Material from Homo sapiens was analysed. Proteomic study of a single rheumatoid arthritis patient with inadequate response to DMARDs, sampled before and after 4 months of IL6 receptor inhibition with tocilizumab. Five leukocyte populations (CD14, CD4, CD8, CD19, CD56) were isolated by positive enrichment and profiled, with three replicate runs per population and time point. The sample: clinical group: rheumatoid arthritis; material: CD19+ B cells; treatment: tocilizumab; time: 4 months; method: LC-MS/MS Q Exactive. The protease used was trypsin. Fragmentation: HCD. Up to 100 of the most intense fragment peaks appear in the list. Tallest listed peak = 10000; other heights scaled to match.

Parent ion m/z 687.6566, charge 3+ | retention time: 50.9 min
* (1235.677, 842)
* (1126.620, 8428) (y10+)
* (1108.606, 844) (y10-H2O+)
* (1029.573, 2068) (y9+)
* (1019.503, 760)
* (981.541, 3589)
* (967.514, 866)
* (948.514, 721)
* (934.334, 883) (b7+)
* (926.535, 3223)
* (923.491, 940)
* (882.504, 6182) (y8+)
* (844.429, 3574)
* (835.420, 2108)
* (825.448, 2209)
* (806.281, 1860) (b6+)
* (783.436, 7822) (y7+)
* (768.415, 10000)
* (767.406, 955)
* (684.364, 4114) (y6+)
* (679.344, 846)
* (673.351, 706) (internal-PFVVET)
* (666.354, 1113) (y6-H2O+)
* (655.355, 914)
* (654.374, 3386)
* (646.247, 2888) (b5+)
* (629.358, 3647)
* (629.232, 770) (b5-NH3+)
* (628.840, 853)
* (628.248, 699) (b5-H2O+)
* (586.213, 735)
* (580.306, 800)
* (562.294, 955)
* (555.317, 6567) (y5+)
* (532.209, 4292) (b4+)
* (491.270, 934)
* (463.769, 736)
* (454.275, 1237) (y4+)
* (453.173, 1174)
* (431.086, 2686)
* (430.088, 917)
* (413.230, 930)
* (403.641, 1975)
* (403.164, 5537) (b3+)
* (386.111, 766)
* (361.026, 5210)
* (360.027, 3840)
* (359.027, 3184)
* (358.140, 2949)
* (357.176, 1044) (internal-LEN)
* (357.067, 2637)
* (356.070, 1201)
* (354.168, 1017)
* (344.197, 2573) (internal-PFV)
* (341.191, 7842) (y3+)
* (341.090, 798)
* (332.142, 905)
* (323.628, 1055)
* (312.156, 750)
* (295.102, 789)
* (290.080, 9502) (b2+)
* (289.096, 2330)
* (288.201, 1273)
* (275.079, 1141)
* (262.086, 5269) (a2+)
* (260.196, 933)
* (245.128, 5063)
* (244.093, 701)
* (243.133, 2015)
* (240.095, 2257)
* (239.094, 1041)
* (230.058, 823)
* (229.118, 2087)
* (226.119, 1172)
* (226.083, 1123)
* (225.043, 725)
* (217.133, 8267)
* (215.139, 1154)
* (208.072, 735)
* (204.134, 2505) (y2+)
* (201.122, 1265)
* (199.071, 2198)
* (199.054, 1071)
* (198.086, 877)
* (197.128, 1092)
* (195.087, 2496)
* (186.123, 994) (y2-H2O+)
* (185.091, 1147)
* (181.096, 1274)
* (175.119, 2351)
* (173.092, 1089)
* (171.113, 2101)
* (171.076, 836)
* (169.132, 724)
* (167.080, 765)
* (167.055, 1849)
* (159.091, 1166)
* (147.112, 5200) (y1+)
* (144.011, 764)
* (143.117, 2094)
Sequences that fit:
- C[+57.0215]ELENC[+57.0215]QPFVVETLHGK via the M+1 peak [0.90]
Chemical formula: C88H138N24O29S2; Calculated mass: 2058.9503 Da; Matched intensity: 40%; Backbone bonds with an ion: 15 of 16; From protein: Amidophosphoribosyltransferase (PPAT, Q06203); Taxon: Homo sapiens